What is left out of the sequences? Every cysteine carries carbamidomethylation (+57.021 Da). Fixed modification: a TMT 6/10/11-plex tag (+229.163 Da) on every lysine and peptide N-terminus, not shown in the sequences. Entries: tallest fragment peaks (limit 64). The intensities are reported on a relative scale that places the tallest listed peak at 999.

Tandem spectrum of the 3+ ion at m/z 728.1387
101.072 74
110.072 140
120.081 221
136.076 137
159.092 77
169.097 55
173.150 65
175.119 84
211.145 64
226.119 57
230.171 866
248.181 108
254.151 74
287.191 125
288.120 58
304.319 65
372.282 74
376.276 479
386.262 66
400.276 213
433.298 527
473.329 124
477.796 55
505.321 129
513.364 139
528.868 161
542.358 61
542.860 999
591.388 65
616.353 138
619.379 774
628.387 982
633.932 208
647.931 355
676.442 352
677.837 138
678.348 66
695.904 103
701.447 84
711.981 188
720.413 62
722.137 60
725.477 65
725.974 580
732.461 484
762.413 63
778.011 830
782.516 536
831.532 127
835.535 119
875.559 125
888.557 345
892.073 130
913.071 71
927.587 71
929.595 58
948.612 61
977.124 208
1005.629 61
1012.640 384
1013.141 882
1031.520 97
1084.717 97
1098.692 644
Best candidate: GLIDVKPLGVIWGK
Assignment confidence: very high, 99%
Modifications: only the fixed ones | Formula: C96[13C]12H179N20[15N]3O23 | Precursor error: +3.9 ppm | Share of listed intensity explained: 69% | Cleavages seen: 12 of 13 | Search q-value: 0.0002 | Taxon: Rattus norvegicus | Neutral mass: 2181.394 Da | Residues the ladder does not order: V5-K6
Peak assignments:
- 159.092: imm. W
- 211.145: int PL
- 230.171: cleaved tag
- 287.191: b1
- 372.282: a2
- 376.276: y1
- 400.276: b2
- 433.298: y2
- 513.364: b3
- 542.860: b6²⁺
- 591.388: b7²⁺
- 619.379: y3
- 628.387: b4
- 647.931: b8²⁺
- 676.442: b9²⁺
- 722.137: p-H2O³⁺
- 725.974: b10²⁺
- 732.461: y4
- 778.011: y10²⁺
- 782.516: b11²⁺
- 831.532: y5
- 835.535: y11²⁺
- 875.559: b12²⁺
- 888.557: y6
- 892.073: y12²⁺
- 948.612: y13²⁺
- 1084.717: b6
- 1098.692: y8

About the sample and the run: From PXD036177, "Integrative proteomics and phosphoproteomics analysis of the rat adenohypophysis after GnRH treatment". Sample origin: Rattus norvegicus. Sample details: material: adenohypophysis; multiplexed conditions: negative control and GnRH (gonadorelin) treated. Peptides were generated by digestion with trypsin. The mass spectrometer used was Q Exactive HF, with HCD as the fragmentation method.